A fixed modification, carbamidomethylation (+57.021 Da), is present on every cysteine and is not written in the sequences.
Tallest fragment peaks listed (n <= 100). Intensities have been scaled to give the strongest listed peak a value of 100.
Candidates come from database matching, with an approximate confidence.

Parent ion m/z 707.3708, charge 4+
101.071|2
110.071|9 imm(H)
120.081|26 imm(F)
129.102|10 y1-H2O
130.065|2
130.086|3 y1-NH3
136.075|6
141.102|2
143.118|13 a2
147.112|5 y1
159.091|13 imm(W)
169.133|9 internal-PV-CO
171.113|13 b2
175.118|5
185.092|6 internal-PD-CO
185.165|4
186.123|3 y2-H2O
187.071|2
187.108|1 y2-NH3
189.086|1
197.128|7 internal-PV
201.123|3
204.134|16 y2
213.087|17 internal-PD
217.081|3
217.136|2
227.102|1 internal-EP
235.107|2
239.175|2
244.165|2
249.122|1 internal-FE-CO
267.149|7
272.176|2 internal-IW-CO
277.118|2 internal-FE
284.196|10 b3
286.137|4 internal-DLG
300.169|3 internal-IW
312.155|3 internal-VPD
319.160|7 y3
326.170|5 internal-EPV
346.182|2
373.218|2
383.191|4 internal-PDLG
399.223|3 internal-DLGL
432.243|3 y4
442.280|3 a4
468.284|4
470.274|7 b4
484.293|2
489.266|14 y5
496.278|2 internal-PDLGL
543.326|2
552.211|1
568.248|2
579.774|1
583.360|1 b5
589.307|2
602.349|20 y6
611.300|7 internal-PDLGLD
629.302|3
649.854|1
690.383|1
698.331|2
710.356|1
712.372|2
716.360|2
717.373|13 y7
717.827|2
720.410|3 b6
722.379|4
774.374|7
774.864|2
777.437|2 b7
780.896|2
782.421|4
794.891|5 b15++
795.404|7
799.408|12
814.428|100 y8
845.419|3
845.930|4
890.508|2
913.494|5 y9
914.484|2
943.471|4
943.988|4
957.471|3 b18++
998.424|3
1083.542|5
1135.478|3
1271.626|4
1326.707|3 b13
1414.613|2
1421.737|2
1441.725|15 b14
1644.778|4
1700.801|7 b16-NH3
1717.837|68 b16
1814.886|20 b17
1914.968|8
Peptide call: AVIWLHGLGANGHDFEPVVPDLGLDGK [confident, 99%]
Molecular formula: C130H196N34O37
Theoretical neutral mass: 2825.4501 Da
Matched intensity: 75%
Bond coverage: 20 of 26
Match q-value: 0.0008
Precursor neutral mass: 2825.454 Da
Residues whose order the peaks leave open: A1-V2, L8-H13

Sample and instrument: Cleaved with trypsin. Acquisition was done on Q Exactive. Peaks come from MaxQuant's processed lists, in which most multiply charged fragments are given as 1+.